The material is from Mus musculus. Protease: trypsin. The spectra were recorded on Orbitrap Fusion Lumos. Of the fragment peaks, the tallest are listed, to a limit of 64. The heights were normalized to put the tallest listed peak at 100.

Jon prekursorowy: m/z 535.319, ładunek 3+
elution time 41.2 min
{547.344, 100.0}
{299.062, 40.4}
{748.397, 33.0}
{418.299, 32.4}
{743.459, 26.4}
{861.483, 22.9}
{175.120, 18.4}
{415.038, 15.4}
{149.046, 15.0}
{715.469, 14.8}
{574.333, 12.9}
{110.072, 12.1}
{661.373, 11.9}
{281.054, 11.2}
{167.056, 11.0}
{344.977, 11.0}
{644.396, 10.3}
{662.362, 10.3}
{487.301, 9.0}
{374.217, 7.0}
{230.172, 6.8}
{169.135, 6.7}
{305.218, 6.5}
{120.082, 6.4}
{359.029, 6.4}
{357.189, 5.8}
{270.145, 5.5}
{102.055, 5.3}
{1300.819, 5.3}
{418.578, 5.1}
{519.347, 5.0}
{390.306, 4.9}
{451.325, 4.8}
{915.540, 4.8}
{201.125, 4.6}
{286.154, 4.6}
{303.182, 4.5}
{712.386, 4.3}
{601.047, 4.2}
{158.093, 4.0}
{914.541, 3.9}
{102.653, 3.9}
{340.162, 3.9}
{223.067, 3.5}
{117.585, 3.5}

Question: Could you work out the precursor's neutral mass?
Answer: That works out to 1602.935 Da: (m/z − 1.00728) × 3.

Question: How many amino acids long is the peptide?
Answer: Residues: 12.

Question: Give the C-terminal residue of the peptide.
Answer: R, arginine.

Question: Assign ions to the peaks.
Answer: 102.06 immonium E; 158.09 y1-NH3+; 175.12 y1+; 201.13 internal LS; 286.15 y2-NH3+; 303.18 y2+; 305.22 tag ion; 357.19 y3-NH3+; 374.22 y3+; 390.31 a1+; 418.30 b1+; 487.30 y4+; 519.35 a2+; 547.34 b2+; 574.33 y5+; 644.40 b3+; 715.47 a4+; 743.46 b4+; 748.40 y7+; 861.48 y8+

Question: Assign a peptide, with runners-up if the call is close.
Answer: (tmtpro)-LEPVLSSSLAQR (prob. 0.99)

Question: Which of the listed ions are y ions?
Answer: y1, y2, y3, y4, y5, y7 and y8.